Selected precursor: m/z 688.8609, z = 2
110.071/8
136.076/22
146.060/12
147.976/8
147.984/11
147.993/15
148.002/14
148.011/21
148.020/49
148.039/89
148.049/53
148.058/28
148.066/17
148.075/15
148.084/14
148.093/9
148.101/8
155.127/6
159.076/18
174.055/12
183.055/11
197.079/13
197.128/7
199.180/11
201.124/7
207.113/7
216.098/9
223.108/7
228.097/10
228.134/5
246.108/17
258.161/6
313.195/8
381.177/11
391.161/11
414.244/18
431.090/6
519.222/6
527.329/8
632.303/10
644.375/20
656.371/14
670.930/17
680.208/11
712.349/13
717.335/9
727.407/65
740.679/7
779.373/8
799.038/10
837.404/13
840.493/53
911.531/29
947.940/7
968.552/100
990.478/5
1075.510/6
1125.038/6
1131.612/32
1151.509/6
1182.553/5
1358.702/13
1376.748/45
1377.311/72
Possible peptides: {"TGSYGALAEITASK(+8)": 0.99}
Theoretical neutral mass: 1375.7075 Da; Matched intensity: 36%; Cleavages seen: 11 of 13; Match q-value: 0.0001; From protein: Protein phosphatase 1 regulatory subunit 12A (PPP1R12A, O14974); Organism: Homo sapiens; Precursor neutral mass: 1375.707 Da; Residues whose order the peaks leave open: T1-G2, A12-S13
Matched peaks:
110.071/8 = ?
136.076/22 = immonium Y
146.060/12 = ?
147.976/8 = ?
147.984/11 = ?
147.993/15 = ?
148.002/14 = ?
148.011/21 = ?
148.020/49 = ?
148.039/89 = ?
148.049/53 = ?
148.058/28 = ?
148.066/17 = ?
148.075/15 = ?
148.084/14 = ?
148.093/9 = ?
148.101/8 = ?
155.127/6 = y1
159.076/18 = b2
174.055/12 = ?
183.055/11 = ?
197.079/13 = ?
197.128/7 = ?
199.180/11 = ?
201.124/7 = ?
207.113/7 = ?
216.098/9 = ?
223.108/7 = ?
228.097/10 = b3-18
228.134/5 = ?
246.108/17 = b3
258.161/6 = ?
313.195/8 = y3
381.177/11 = ?
391.161/11 = b4-18
414.244/18 = y4
431.090/6 = ?
519.222/6 = b6-18
527.329/8 = y5
632.303/10 = b7-18
644.375/20 = ?
656.371/14 = y6
670.930/17 = ?
680.208/11 = ?
712.349/13 = ?
717.335/9 = ?
727.407/65 = y7
740.679/7 = ?
779.373/8 = ?
799.038/10 = ?
837.404/13 = ?
840.493/53 = y8
911.531/29 = y9
947.940/7 = ?
968.552/100 = y10
990.478/5 = ?
1075.510/6 = ?
1125.038/6 = ?
1131.612/32 = y11
1151.509/6 = ?
1182.553/5 = ?
1358.702/13 = ?
1376.748/45 = ?
1377.311/72 = ?

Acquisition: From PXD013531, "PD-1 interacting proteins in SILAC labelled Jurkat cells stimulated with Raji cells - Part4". Biological source: Homo sapiens. The sample: strain: Jurkat T cells with heavy-labelled Raji B cells; material: PD-1-OST affinity-purified complexes from cell lysate; extract: Strep-Tactin affinity purification. The protease used was trypsin. For these measurements the instrument was Orbitrap Fusion Lumos. Peaks come from MaxQuant's processed lists, in which most multiply charged fragments are given as 1+.